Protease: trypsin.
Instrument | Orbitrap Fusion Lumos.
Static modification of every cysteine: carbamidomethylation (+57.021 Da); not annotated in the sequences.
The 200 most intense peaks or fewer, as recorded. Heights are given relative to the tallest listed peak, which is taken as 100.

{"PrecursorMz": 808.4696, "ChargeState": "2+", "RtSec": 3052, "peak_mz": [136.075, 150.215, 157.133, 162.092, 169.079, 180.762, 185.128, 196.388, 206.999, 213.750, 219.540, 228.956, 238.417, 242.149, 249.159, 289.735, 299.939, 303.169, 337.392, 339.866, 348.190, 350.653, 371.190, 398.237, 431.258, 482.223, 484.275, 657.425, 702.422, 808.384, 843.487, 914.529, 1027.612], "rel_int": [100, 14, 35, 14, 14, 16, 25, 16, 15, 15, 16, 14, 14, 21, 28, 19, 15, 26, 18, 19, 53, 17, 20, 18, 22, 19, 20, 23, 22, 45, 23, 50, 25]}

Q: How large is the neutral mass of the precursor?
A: Applying (m/z − 1.00728) × 2 yields 1614.925 Da.

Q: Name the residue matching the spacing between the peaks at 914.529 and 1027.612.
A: The residue mass of leucine or isoleucine (L/I) is 113.084, which matches the gap of 113.083.

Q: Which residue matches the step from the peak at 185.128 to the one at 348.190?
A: The gap is 163.062, which matches tyrosine (Y), residue mass 163.063.

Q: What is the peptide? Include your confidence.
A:
1. ALYLQIADAIINAVK	near certain

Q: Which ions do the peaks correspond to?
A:
136.075	imm(Y)
157.133	a(2)
185.128	b(2)
242.149	LQ internal
348.190	b(3)
371.190	IADA internal
398.237	INAV internal
431.258	y(4)
657.425	y(6)
702.422	b(6)
843.487	y(8)
914.529	y(9)
1027.612	y(10)

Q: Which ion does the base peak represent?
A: mz=136.075; ion=imm(Y); description=the immonium ion of tyrosine

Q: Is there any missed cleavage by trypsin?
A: The peptide contains none.

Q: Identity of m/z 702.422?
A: m/z 702.422 = b(6); the first 6 residues (ALYLQI), charge 1+.